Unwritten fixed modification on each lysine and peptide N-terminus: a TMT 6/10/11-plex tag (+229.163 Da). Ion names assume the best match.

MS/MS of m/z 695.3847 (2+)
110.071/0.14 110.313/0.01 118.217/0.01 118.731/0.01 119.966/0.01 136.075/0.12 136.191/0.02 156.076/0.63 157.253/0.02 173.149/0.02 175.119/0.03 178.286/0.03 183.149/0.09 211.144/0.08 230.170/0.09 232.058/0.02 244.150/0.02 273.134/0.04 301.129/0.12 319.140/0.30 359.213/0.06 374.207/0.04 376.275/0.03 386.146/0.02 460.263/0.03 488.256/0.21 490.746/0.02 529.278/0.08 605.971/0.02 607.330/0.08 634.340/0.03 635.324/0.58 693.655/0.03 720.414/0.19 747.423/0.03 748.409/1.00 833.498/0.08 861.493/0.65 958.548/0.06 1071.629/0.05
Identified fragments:
156.08  y1 +H
319.14  y2 +Y
529.28  y4 +PI
359.21  b1 +E
488.26  b2 +E
635.32  b3 +F
748.41  b4 +L
861.49  b5 +I
958.55  b6 +P
1071.63  b7 +I
301.13  y2-18
460.26  a2
607.33  a3
720.41  a4
833.50  a5
183.15  int IP-28
211.14  int IP
374.21  int PIY
110.07  imm H
136.08  imm Y
230.17  tag ion
Assignment: EEFLIPIYH 99%
Modifications: only the fixed ones
Calculated mass: 1388.7543 Da
Matched intensity: 92%
Backbone bonds with an ion: 8 of 8
From protein: Acetyl-CoA carboxylase 1 (ACACA, A0A8C0RX08)
Protein's organism: Canis lupus
Peptide ends: one end was not made by the enzyme
Order not shown by the fragments: none

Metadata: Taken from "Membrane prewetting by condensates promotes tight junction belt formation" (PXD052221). This sample is of Canis lupus familiaris origin. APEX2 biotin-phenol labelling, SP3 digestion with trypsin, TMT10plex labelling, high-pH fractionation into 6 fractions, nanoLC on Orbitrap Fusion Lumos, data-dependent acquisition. Recorded for this sample: strain: MDCK-II. The protein sample was treated with trypsin for digestion. The mass spectrometer used for acquisition was Orbitrap Fusion Lumos.